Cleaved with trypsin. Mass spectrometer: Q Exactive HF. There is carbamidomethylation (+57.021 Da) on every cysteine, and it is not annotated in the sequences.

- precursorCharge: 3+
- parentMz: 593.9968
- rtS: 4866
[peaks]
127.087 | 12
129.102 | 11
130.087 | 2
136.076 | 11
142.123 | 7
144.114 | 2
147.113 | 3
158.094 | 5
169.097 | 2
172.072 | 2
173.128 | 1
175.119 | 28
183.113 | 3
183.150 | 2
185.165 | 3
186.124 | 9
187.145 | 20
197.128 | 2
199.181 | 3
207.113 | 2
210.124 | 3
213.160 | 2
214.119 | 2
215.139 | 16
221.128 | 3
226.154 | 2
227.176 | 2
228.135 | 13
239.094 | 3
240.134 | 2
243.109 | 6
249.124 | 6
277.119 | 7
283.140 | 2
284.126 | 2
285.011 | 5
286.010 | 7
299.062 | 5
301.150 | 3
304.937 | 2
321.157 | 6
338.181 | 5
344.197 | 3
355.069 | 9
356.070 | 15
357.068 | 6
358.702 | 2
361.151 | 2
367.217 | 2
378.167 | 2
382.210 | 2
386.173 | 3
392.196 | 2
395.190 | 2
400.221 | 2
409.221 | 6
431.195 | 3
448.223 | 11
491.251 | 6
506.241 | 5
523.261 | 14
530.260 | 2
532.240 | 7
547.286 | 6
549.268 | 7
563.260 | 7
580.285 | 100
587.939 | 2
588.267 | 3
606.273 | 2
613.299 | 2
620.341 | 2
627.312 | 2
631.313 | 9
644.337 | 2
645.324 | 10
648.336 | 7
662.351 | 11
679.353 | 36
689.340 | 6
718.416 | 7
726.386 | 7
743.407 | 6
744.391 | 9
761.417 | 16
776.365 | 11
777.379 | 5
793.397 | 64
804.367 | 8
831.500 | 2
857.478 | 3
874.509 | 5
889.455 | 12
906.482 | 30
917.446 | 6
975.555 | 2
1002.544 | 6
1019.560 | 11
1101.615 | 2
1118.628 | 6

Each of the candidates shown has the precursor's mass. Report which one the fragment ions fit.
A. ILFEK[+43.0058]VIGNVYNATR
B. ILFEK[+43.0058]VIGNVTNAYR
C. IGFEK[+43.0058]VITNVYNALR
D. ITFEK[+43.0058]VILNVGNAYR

Answer D: ITFEK[+43.0058]VILNVGNAYR.

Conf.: strong
Peaks accounted for: 136.076: Imm-Y, 158.094: y1-NH3, 172.072: int(GN), 175.119: y1, 185.165: int(VI-CO), 186.124: int(NV-CO), 187.145: a2, 197.128: b2-H2O, 199.181: int(IL-CO), 213.160: int(VI), 214.119: int(NV), 215.139: b2, 221.128: int(TF-CO), 227.176: int(IL), 228.135: int(LN), 243.109: int(GNA), 249.124: int(TF), 277.119: int(FE), 283.140: int(EK[+43.0058]-H2O), 301.150: int(EK[+43.0058]), 321.157: y2-NH3, 338.181: y2, 344.197: b3-H2O, 378.167: int(TFE), 382.210: int(EK[+43.0058]V-H2O), 392.196: y3-NH3, 400.221: int(EK[+43.0058]V), 409.221: y3, 448.223: int(FEK[+43.0058]), 491.251: b4, 506.241: y4-NH3, 523.261: y4, 547.286: int(FEK[+43.0058]V), 549.268: int(TFEK[+43.0058]), 563.260: y5-NH3, 580.285: y5, 644.337: b5-H2O, 645.324: b5-NH3, 662.351: b5, 679.353: y6, 743.407: b6-H2O, 744.391: b6-NH3, 761.417: b6, 776.365: y7-NH3, 793.397: y7, 857.478: b7-NH3, 874.509: b7, 889.455: y8-NH3, 906.482: y8, 1002.544: y9-NH3, 1019.560: y9, 1101.615: b9, 1118.628: y10